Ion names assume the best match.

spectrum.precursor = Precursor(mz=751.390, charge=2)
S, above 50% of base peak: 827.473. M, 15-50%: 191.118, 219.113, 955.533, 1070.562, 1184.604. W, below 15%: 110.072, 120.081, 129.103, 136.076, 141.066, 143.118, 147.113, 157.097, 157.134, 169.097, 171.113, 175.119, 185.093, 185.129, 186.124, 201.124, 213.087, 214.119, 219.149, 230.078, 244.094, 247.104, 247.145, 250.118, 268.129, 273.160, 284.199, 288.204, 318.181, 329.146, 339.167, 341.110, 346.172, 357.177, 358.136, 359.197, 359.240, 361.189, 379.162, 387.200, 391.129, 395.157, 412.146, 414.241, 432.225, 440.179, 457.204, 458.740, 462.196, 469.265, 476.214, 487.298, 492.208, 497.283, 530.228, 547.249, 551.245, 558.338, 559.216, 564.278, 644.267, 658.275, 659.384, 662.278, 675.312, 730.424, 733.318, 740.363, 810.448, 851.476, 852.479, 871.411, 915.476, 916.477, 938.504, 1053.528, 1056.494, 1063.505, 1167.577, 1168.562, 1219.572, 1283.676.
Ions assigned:
120.081,Imm-F
157.134,int. AL-CO
169.097,int. PA
175.119,y1
185.129,int. AL
186.124,int. VN-CO
191.118,a2
214.119,int. VN
219.113,b2
219.149,int. FV-CO
230.078,int. ND
244.094,int. DQ
247.145,int. FV
288.204,y2
318.181,b3
329.146,int. VND
358.136,int. NDQ
359.240,y3
361.189,int. FVN
414.241,y8 2+
432.225,b4
457.204,int. VNDQ
469.265,y9-H2O 2+
476.214,int. FVND
487.298,y4
530.228,b5-NH3
547.249,b5
558.338,y5
659.384,y6
675.312,b6
730.424,y7
810.448,y8-NH3
827.473,y8
938.504,y9-NH3
955.533,y9
1053.528,y10-NH3
1070.562,y10
1167.577,y11-NH3
1184.604,y11
1283.676,y12
Proposed peptide: AFVNDQPATAQALR, probability 99%
Formula: C65H104N20O21
Calculated monoisotopic mass: 1500.7685 Da
Matched intensity: 73%
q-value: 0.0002

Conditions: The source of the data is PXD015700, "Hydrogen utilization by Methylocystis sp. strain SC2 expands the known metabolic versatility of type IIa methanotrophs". The sample was obtained from Methylocystis hydrogenophila. The sample: strain: SC2; material: cells. The protease here was trypsin. Instrument of acquisition: Q Exactive.